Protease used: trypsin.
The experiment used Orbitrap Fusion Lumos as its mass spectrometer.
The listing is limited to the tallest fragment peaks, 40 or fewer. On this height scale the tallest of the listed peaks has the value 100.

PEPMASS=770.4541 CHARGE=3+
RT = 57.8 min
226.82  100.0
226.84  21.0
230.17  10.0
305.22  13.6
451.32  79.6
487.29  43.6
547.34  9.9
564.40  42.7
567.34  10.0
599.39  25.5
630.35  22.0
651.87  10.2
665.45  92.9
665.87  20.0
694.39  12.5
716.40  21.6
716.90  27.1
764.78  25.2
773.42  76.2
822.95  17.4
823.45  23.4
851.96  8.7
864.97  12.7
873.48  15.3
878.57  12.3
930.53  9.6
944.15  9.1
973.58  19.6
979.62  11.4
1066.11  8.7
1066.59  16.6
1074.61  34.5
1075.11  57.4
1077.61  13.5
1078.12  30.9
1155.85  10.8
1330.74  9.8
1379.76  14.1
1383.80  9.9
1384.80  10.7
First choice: [TMTpro]-GRLQVDAGGTATNVTLK[TMTpro] (99%)
Modifications: a TMTpro tag on the N-terminus and a TMTpro tag on K17 | Molecular formula: C87[13C]14H175N25[15N]4O31 | Calculated mass: 2308.3360 Da | Mass error: +1.9 ppm | Share of listed intensity explained: 57% | Stretches of unproven order: G1-D6, A7-T10
Fragment ions:
m/z 305.22: tag ion
m/z 451.32: y1
m/z 487.29: b6^2
m/z 564.40: y2
m/z 567.34: y8-18^2
m/z 630.35: b10^2
m/z 665.45: y3
m/z 665.87: b11^2
m/z 716.40: b12^2
m/z 716.90: b12^2 isotope
m/z 764.78: parent-17^3
m/z 773.42: b13^2
m/z 822.95: b14^2
m/z 823.45: b14^2 isotope
m/z 873.48: b15^2
m/z 878.57: y5
m/z 973.58: b6
m/z 979.62: y6
m/z 1330.74: b11